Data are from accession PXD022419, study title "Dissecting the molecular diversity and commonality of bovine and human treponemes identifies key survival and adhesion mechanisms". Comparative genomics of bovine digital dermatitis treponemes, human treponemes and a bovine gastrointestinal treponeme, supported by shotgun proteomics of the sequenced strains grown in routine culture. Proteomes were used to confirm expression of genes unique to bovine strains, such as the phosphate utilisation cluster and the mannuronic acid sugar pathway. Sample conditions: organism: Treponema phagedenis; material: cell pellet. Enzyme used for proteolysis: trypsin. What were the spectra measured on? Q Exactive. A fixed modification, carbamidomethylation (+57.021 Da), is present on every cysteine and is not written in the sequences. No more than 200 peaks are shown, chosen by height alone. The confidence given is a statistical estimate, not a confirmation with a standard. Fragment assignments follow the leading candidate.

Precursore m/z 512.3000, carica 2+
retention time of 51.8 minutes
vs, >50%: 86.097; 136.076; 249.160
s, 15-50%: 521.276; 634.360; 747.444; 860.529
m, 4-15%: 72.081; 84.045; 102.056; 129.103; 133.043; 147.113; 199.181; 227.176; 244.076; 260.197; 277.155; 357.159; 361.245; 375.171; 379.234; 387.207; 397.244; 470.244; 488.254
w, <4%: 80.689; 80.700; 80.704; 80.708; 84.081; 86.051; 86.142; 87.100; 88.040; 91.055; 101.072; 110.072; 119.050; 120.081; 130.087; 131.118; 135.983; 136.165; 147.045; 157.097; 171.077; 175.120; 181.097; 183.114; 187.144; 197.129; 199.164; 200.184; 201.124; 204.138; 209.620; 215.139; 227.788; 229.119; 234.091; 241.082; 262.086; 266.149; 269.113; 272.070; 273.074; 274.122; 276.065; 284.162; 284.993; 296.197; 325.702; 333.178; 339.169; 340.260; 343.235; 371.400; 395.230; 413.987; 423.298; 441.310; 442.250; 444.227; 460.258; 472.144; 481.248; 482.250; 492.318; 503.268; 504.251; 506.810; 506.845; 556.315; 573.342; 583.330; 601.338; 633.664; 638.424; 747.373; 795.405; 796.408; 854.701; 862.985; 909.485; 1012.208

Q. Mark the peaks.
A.
147.113 → y1 +K
260.197 → y2 +I
361.245 → y3 +T
521.276 → y4 +C
634.360 → y5 +L
747.444 → y6 +I
860.529 → y7 +L
277.155 → b2 +YL
129.103 → y1-18
130.087 → y1-17
343.235 → y3-18
503.268 → y4-18
504.251 → y4-17
249.160 → a2
187.144 → int. TI-28
197.129 → int. TI-18
199.181 → int. LI-28
215.139 → int. TI
227.176 → int. LI
234.091 → int. CT-28
244.076 → int. CT-18
262.086 → int. CT
274.122 → int. LC
340.260 → int. LIL
357.159 → int. LCT-18
375.171 → int. LCT
387.207 → int. ILC
488.254 → int. ILCT
84.081 → K-17 immonium
86.097 → L/I immonium
133.043 → C(cam) immonium
136.076 → Y immonium
87.100 → L/I immonium M+1
200.184 → int. LI-28 M+1

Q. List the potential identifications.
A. YLILCTIK - 99%

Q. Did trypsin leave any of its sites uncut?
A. The peptide contains none.

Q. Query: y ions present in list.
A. y1, y2, y3, y4, y5, y6 and y7.

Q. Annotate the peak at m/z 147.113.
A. That's y1 at m/z 147.113, in other words the last residue (K), charge 1+.

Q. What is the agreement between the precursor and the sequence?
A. Using the theoretical m/z of 512.2990, one obtains an error of +2.0 ppm.